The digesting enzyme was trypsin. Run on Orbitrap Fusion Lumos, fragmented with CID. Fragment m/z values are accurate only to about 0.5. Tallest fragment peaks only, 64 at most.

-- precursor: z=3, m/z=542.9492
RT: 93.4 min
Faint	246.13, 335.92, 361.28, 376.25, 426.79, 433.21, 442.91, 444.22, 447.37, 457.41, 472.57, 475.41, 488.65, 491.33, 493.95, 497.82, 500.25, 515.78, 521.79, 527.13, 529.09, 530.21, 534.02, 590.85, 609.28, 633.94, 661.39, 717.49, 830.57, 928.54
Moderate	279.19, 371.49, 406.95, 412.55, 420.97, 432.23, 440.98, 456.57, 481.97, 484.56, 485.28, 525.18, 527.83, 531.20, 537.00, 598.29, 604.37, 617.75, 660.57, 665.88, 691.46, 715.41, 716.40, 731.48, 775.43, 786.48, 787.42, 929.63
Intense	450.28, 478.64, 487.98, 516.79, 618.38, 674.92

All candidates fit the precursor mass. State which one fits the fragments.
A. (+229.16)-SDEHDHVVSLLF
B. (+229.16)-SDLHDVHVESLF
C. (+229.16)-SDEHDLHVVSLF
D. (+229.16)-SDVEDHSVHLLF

(D)
A count of matched b and y ions gives 11 for A, 7 for B, 8 for C and 15 for D.

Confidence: almost certain
Explained peaks:
279.19 y2
412.55 b9(3+)
426.79 y7(2+)
432.23 b2
433.21 b2+i
450.28 b10(3+)
456.57 b6(2+)
484.56 y8(2+)
487.98 b11(3+)
500.25 b7(2+)
531.20 b3
598.29 y10(2+)
618.38 b9(2+)
660.57 b4
661.39 b4+i
674.92 b10(2+)
715.41 y6
731.48 b11(2+)
775.43 b5